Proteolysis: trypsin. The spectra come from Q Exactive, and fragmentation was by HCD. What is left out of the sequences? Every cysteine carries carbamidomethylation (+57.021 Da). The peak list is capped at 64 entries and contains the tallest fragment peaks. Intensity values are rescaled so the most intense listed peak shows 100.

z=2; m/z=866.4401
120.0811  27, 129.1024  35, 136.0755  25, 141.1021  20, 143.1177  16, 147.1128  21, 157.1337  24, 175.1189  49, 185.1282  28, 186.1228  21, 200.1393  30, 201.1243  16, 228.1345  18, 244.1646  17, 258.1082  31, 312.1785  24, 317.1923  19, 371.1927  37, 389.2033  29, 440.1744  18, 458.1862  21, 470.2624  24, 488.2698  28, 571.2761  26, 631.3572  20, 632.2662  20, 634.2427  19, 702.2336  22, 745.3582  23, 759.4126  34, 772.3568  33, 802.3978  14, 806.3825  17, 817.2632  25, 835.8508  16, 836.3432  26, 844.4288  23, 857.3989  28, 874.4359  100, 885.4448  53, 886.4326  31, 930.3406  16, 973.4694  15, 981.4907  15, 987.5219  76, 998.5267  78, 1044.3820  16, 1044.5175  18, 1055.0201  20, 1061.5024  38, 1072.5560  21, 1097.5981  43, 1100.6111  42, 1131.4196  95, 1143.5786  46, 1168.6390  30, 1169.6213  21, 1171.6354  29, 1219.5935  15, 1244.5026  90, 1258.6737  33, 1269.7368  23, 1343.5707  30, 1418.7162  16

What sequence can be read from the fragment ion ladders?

For the precursor at m/z 866.4401 in charge state 2+, the neutral mass is 1730.866 Da.

y series, read from the C-terminus, beginning at water plus a proton (19.018):
y1 175.1189: +156.1011 = R
y3 317.1923: +142.0734 = perhaps A + A
y ion 631.3572: +314.1649 = a gap that could be K + W
y ion 759.4126: +128.0554 = Q
y ion 874.4359: +115.0233 = D
y ion 987.5219: +113.0860 = L/I
y ion 1100.6111: +113.0892 = L/I
y ion 1171.6354: +71.0243 = A
y ion 1258.6737: +87.0383 = S
y ion 1418.7162: +160.0425 = C(+57.02)
Last y ion to whole peptide (MH+): 313.16 = a stretch of undetermined residues

The b ions, taken from the N-terminus, build up from a proton (1.007):
b2 185.1282: +184.1209 = a gap that could be A + L/I
b ion 632.2662: +447.1380 = a stretch of undetermined residues
b ion 745.3582: +113.0920 = L/I
b ion 973.4694: +228.1112 = a gap that could be D + L/I, or E + V, or M + P

The complement of y 1418.7162 lies 129.04 from b 185.1282: E

Sequence with mass gaps: {184.1209}ECSALLDQ{314.1649}{142.0734}R. Leu and Ile weigh the same, so both are written L.

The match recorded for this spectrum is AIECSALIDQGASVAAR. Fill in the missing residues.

- AI: calculated 184.121, observed 184.1209
- GASV: calculated 314.159, observed 314.1649
- AA: calculated 142.074, observed 142.0734
Calculated mass 1730.862 Da; observed 1730.866 Da.

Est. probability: 0.99
Interpreted peaks:
  157.13 a2
  175.12 y1
  185.13 b2
  317.19 y3
  470.26 LIDQ internal
  631.36 y7
  632.27 b6
  745.36 b7
  759.41 y8
  857.40 y9-17
  874.44 y9
  973.47 b9
  987.52 y10
  1100.61 y11
  1171.64 y12
  1258.67 y13
  1418.72 y14